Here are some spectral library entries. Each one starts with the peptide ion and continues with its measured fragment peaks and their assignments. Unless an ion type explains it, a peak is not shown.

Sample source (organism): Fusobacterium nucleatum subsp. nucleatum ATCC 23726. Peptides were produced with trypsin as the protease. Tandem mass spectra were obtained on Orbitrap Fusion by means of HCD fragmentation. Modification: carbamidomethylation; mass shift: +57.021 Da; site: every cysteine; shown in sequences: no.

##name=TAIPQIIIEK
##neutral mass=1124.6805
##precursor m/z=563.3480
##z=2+
M/Z & rel_int & Ion \\
129.10 & 52 & y1-H2O+ \\
130.09 & 29 & y1-NH3+ \\
145.10 & 47 & a2+ \\
147.11 & 61 & y1+ \\
173.09 & 97 & b2+ \\
339.20 & 100 & int. IPQ \\
389.24 & 18 & y3+ \\
420.76 & 41 & y7++ \\
452.29 & 75 & int. IPQI \\
502.32 & 20 & y4+ \\
565.37 & 20 & int. PQIII \\
615.41 & 28 & y5+ \\
840.52 & 75 & y7+ \\
P(correct): 98%

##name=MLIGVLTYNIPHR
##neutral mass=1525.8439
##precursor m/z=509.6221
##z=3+
M/Z & rel_int & Ion \\
136.08 & 11 & imm(Y) \\
171.11 & 5 & int. IG \\
175.12 & 16 & y1+ \\
199.18 & 6 & int. LI-CO \\
215.14 & 3 & int. LT \\
217.14 & 100 & a2+ \\
227.18 & 3 & int. LI \\
235.12 & 5 & int. PH \\
245.13 & 21 & b2+ \\
270.18 & 11 & int. IGV \\
284.20 & 3 & int. LIG \\
312.18 & 4 & y2+ \\
371.23 & 4 & int. GVLT \\
392.20 & 10 & y3-NH3+ \\
409.23 & 47 & y3+ \\
522.32 & 9 & y4+ \\
636.36 & 20 & y5+ \\
799.42 & 23 & y6+ \\
900.47 & 33 & y7+ \\
1013.55 & 17 & y8+ \\
1169.64 & 6 & y10+ \\
P(correct): 99%

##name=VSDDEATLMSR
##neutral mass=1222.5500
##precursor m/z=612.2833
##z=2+
M/Z & rel_int & Ion \\
158.09 & 8 & y1-NH3+ \\
159.11 & 52 & a2+ \\
175.12 & 42 & y1+ \\
187.11 & 30 & b2+ \\
201.09 & 14 & int. EA \\
203.07 & 17 & int. SD \\
231.06 & 13 & int. DD \\
245.08 & 16 & int. DE \\
245.12 & 8 & y2-NH3+ \\
262.15 & 20 & y2+ \\
284.12 & 11 & b3-H2O+ \\
318.09 & 26 & int. SDD \\
360.10 & 10 & int. DDE \\
376.17 & 11 & y3-NH3+ \\
393.19 & 29 & y3+ \\
417.16 & 8 & b4+ \\
447.14 & 9 & int. SDDE \\
506.28 & 34 & y4+ \\
607.32 & 70 & y5+ \\
678.36 & 100 & y6+ \\
789.39 & 14 & y7-H2O+ \\
807.40 & 69 & y7+ \\
922.43 & 56 & y8+ \\
1037.46 & 85 & y9+ \\
1106.48 & 17 & y10-H2O+ \\
1124.49 & 91 & y10+ \\
P(correct): 99%